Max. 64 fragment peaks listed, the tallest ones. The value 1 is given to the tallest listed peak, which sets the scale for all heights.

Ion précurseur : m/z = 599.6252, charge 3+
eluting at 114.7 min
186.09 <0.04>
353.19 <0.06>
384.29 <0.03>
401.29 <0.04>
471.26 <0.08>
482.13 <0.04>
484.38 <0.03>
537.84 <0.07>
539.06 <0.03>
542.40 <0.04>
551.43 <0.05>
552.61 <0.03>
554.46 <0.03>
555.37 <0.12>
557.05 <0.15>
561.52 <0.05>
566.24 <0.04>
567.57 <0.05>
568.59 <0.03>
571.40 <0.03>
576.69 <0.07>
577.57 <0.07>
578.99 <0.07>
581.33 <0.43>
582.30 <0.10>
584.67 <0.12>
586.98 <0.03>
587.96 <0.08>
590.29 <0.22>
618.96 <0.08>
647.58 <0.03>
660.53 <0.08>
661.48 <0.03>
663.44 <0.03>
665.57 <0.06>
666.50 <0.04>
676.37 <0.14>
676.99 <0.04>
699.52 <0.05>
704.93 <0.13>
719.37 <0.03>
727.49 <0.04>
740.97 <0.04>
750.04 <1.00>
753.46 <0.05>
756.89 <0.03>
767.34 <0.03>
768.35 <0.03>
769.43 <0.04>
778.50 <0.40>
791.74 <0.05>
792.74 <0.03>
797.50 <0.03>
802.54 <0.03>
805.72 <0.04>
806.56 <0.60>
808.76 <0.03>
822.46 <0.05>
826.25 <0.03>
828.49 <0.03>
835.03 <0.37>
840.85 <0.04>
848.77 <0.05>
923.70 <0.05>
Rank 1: [+57.0215]-AGIFDNFFETGGHSLK, favoured
Observed mass: 1795.854 Da
Fragment annotation:
750.04 → y13++
806.56 → y14++
581.33 → y6-NH3+
835.03 → y15++
557.05 → y15+++
676.37 → y12++
582.30 → y6-NH3+ isotope
618.96 → y11++
699.52 → y7+
822.46 → b7+
186.09 → b2+
828.49 → y8+
484.38 → y4+

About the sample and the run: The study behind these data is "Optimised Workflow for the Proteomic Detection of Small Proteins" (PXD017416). The analysed material came from Bacillus subtilis subsp. subtilis str. 168. Cells sonicated; optional small-protein enrichment on 8.5 nm pore styrene-divinylbenzene resin; TCEP/iodoacetamide; digestion with trypsin, Lys-C or Arg-C (RapiGest in main experiment); C18 tips; nanoLC C18 20 cm; top20 CID on Orbitrap Elite or top10 HCD on Q Exactive. Recorded for this sample: strain: 168 trp+; material: cells; extract: trypsin digest; method: LTQ Orbitrap Elite, CID. The digest was prepared with trypsin. The method of fragmentation was CID. Low-resolution MS/MS; allow 0.5 m/z on fragment masses.